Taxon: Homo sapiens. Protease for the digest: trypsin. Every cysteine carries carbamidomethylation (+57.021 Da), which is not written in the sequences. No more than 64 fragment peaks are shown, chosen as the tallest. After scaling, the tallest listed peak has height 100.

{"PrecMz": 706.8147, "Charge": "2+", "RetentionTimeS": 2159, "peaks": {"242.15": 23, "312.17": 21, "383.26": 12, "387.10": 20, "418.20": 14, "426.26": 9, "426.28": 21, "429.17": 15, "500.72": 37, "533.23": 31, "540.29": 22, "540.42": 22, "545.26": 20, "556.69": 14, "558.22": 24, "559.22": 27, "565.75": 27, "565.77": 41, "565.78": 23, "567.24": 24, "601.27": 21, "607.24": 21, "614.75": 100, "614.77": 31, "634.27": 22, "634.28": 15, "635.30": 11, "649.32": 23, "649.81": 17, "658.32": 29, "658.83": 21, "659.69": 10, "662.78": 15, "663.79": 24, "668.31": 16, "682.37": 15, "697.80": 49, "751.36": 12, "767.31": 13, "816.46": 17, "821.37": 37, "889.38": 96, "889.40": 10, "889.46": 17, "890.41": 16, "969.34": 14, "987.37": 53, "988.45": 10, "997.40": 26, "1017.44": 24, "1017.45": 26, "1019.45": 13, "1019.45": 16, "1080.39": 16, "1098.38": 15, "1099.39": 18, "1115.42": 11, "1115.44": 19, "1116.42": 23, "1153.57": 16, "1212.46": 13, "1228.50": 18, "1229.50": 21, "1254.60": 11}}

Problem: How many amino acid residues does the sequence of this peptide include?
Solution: Length: 11 residues.

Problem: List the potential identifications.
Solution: AILQS(+79.97)WTDNER (prob. 90%); AILQSWT(+79.97)DNER (prob. 10%)
The site of the modification is ambiguous.

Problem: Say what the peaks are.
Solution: 418.20 = y3, 426.26 = b4, 533.23 = y4, 558.22 = y8++, 565.77 = y9-H3PO4++, 614.75 = y9++, 634.27 = y5, 662.78 = y10-NH3++, 697.80 = precursor-H2O++, 889.38 = y7-H3PO4, 969.34 = y7-H2O, 987.37 = y7, 1017.44 = y8-H3PO4, 1098.38 = y8-NH3, 1099.39 = y8-NH3 isotope, 1115.42 = y8, 1228.50 = y9, 1229.50 = y9 isotope

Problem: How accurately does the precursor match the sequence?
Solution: The error is +1.1 ppm relative to the theoretical m/z of 706.8139.